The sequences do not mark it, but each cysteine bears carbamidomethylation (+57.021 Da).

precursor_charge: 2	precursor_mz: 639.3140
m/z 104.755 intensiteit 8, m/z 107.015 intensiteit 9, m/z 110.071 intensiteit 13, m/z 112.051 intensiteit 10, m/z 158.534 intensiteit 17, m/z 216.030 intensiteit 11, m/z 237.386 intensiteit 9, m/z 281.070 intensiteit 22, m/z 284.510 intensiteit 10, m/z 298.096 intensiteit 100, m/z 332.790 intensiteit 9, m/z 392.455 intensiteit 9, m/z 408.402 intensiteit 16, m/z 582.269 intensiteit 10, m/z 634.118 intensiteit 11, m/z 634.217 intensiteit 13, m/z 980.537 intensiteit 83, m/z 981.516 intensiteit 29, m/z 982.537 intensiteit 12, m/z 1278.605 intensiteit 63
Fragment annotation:
ion	m/z
y8	980.537
b2 +CH	298.096
H immonium	110.071
Match: CHPFFTGKQR [uncertain, 60%]; or other [uncertain, 40%]

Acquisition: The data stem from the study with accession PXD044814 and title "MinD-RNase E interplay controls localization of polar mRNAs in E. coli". The sample was taken from Escherichia coli. Experimental condition: strain: chi1488 (minicell-producing); material: minicells (cell poles); extract: anti-GFP pull-down of MS2-GFP-bound RNA, on-bead tryptic digest. Protease used: trypsin. The mass spectrometer used for acquisition was Q Exactive Plus. Note that fragments of known charge are reported as if singly charged.